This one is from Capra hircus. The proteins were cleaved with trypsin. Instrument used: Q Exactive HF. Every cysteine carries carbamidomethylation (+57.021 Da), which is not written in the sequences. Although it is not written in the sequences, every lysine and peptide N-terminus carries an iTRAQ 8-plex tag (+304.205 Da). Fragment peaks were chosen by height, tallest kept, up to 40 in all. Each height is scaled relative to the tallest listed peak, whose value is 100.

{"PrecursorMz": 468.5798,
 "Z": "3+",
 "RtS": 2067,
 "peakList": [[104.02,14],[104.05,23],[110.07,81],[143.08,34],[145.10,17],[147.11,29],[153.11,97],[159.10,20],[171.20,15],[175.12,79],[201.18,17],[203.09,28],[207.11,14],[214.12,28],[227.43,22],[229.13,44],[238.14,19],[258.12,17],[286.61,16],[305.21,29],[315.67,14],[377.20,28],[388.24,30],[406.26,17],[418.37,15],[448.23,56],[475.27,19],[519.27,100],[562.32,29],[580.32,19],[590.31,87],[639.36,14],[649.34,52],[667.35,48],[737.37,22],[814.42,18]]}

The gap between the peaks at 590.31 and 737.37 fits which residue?
gap=147.06; residue=phenylalanine (F); residue mass=147.07

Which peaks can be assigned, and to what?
[(175.12, "y1"), (377.20, "y3"), (448.23, "y4"), (519.27, "y5"), (590.31, "y6"), (737.37, "y7"), (406.26, "b1"), (580.32, "b3"), (667.35, "b4"), (814.42, "b5"), (229.13, "y2-NH3"), (475.27, "b2-H2O"), (562.32, "b3-H2O"), (649.34, "b4-H2O"), (639.36, "a4"), (143.08, "int. AA"), (203.09, "int. AM"), (214.12, "int. AAA"), (104.05, "immonium M")]

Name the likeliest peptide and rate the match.
TSSSFAAAMAR
Reliability: firm, 99%

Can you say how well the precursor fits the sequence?
Error -0.4 ppm vs. calculated m/z 468.5800.

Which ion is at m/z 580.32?
The peak at m/z 580.32 belongs to b3, i.e. the first 3 residues (TSS), charge 1+.